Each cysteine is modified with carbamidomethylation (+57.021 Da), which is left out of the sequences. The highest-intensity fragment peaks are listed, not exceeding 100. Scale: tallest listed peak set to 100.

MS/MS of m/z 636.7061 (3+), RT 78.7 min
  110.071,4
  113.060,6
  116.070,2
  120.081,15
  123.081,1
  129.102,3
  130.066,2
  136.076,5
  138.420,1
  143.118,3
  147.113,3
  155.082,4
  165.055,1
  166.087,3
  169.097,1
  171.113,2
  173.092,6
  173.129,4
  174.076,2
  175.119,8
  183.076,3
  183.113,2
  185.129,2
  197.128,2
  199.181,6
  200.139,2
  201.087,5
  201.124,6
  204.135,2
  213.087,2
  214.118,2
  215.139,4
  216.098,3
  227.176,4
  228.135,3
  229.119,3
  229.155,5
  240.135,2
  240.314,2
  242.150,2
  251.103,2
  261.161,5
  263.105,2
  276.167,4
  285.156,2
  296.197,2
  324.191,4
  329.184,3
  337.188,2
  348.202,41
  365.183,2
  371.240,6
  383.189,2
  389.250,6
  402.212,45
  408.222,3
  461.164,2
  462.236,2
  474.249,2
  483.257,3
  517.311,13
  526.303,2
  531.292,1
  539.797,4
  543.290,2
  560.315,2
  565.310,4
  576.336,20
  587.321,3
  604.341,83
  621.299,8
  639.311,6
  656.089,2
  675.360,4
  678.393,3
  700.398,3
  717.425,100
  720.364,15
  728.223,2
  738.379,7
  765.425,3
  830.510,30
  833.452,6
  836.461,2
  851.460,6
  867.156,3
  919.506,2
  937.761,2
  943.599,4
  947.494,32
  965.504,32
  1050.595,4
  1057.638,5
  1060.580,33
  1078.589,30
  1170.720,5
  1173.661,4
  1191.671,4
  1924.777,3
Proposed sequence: EATVTHVLNLLISQLTR, 0.90
Precursor mass error: +6.5 ppm | Matched intensity: 68% | Bonds covered: 12 of 16 | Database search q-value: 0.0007 | Order taken from the database: E1-A2, T3-H6
Fragment annotation: 110.071 -> imm. H; 173.092 -> a2+; 173.129 -> int. TV-CO; 175.119 -> y1+; 183.076 -> b2-H2O+; 183.113 -> int. TV-H2O; 197.128 -> int. LT-H2O; 199.181 -> int. LL-CO; 200.139 -> int. LN-CO; 201.087 -> b2+; 201.124 -> int. TV; 215.139 -> int. LT; 216.098 -> int. SQ; 227.176 -> int. LL; 228.135 -> int. LN; 242.150 -> int. QL; 276.167 -> y2+; 329.184 -> int. ISQ; 371.240 -> y3-H2O+; 383.189 -> b4-H2O+; 389.250 -> y3+; 474.249 -> b9-H2O++; 483.257 -> b9++; 517.311 -> y4+; 539.797 -> b10++; 587.321 -> y5-NH3+; 604.341 -> y5+; 621.299 -> b6-H2O+; 639.311 -> b6+; 700.398 -> y6-NH3+; 717.425 -> y6+; 720.364 -> b7-H2O+; 738.379 -> b7+; 830.510 -> y7+; 833.452 -> b8-H2O+; 851.460 -> b8+; 943.599 -> y8+; 947.494 -> b9-H2O+; 965.504 -> b9+; 1050.595 -> a10+; 1057.638 -> y9+; 1060.580 -> b10-H2O+; 1078.589 -> b10+; 1170.720 -> y10+; 1173.661 -> b11-H2O+; 1191.671 -> b11+

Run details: The peptides result from digestion with trypsin. Mass spectrometer used: Orbitrap Exploris 480.